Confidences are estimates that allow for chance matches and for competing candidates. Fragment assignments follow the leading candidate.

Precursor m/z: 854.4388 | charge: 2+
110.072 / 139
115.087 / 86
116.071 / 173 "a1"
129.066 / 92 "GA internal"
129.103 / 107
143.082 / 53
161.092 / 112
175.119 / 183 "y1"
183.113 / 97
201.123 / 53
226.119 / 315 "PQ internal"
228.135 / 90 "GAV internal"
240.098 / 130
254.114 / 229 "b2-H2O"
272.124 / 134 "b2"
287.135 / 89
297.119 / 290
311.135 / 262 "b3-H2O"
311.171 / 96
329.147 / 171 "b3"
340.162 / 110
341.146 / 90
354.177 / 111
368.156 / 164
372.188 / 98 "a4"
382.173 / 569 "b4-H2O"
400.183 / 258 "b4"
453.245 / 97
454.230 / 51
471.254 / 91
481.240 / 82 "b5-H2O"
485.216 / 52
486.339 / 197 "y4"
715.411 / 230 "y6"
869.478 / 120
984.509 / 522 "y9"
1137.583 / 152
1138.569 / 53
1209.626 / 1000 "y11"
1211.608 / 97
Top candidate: E[Methyl]QGAVPQPGDNDVLVR - high
Modified residues: methylation on E1 | Formula: C72H118N22O26 | Explained intensity: 65% | Bond coverage: 8 of 15 | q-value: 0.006 | Source protein: Zinc-containing alcohol dehydrogenase (mig-6, Q7S0R4) | Position in protein: 25-40 | Organism: Neurospora crassa | Order taken from the database: E1-Q2, P6-Q7, P8-D10, N11-D12, V13-V15

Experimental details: The material is from Neurospora crassa. Experimental condition: strain: FGSC 2489; genotype: wild type; medium: Vogel's salts, pre-grown on 2% sucrose; treatment: D-galacturonic acid + L-rhamnose; dose: 1 mM each; time: 2 minute. Proteins were cut into peptides with trypsin. The mass spectrometer used for acquisition was Q Exactive.